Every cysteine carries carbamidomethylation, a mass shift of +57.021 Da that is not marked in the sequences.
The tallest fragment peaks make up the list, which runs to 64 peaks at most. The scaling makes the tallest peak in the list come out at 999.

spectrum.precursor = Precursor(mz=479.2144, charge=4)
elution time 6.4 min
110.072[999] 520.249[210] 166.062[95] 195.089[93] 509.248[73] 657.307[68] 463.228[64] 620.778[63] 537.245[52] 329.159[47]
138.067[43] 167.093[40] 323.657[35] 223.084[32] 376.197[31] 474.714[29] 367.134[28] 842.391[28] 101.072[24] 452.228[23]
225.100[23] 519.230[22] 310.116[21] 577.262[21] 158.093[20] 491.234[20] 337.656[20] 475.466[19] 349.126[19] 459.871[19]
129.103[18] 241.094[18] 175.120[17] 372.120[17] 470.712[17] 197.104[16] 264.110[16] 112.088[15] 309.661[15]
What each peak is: 110.072 [immonium H]; 520.249 [y6]; 166.062 [b1]; 195.089 [a2]; 509.248 [a6]; 657.307 [y7]; 463.228 [y5]; 620.778 [y13++]; 537.245 [b6]; 329.159 [y7++]; 138.067 [a1]; 223.084 [b2]; 376.197 [y4]; 474.714 [parent-H2O++++]; 367.134 [b4]; 842.391 [y9]; 101.072 [immonium Q]; 225.100 [int. HS]; 519.230 [b6-H2O]; 310.116 [b3]; 577.262 [y12++]; 158.093 [y1-NH3]; 337.656 [b7++]; 349.126 [b4-H2O]; 459.871 [y14+++]; 175.120 [y1]; 197.104 [int. HS-CO]; 112.088 [immonium R-NH3]
Putative peptide: [Formyl]-HGSGLGHSSSHGQHGSGSGR
Confidence: 0.75
Runners-up: HGS[Formyl]GLGHSSSHGQHGSGSGR (prob. 0.10); something unlisted (prob. 0.15)
Same sequence; the site is what is uncertain.
From protein: Hornerin (HRNR, Q86YZ3)
Taxon: Homo sapiens

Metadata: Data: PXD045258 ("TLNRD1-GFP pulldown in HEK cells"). Derived from Homo sapiens. Sample conditions: strain: HEK293T; material: cell lysate; genotype: transient expression of GFP; treatment: GFP bait (control); medium: DMEM with 10% fetal bovine serum; extract: GFP-Trap pulldown. The digest was prepared with trypsin. Acquired on Orbitrap Fusion Lumos with HCD.